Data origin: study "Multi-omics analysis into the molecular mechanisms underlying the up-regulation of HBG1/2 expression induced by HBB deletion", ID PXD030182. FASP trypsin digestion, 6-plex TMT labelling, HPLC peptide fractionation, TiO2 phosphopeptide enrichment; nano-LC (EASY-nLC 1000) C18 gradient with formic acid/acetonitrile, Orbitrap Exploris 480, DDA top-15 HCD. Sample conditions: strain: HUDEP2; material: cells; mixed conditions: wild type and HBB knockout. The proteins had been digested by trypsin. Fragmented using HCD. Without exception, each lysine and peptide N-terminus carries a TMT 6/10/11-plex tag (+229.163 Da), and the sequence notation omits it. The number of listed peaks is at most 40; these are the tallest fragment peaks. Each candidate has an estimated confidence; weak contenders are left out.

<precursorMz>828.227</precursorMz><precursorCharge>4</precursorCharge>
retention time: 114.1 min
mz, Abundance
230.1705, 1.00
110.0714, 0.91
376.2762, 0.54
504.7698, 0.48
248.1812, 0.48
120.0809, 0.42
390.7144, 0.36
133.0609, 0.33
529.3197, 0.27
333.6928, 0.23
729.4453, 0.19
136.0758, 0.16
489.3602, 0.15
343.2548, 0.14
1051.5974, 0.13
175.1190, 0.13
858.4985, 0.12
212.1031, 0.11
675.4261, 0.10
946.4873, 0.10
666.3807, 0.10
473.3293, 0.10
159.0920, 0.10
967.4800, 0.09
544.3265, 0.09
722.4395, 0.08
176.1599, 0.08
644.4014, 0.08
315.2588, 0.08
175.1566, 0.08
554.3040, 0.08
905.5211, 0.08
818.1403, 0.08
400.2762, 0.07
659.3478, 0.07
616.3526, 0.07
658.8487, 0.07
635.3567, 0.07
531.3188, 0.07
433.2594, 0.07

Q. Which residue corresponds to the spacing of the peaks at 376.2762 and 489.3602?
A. The interval measures 113.0840 and matches leucine or isoleucine (L/I), residue mass 113.0841.

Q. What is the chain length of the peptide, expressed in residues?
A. Residue count: 22.

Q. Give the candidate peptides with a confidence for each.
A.
#1 LGMIVDKIDADKDGFVTEGELK (99%)

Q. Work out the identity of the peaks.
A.
376.28 → y1
489.36 → y2
675.43 → y4
905.52 → y6
818.14 → y16+++
343.25 → b1
400.28 → b2
531.32 → b3
644.40 → b4
858.50 → b6
722.44 → b9++
315.26 → a1
544.33 → internal-ADK
120.08 → immonium F
230.17 → whole tag

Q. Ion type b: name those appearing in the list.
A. b1, b2, b3, b4, b6 and b9.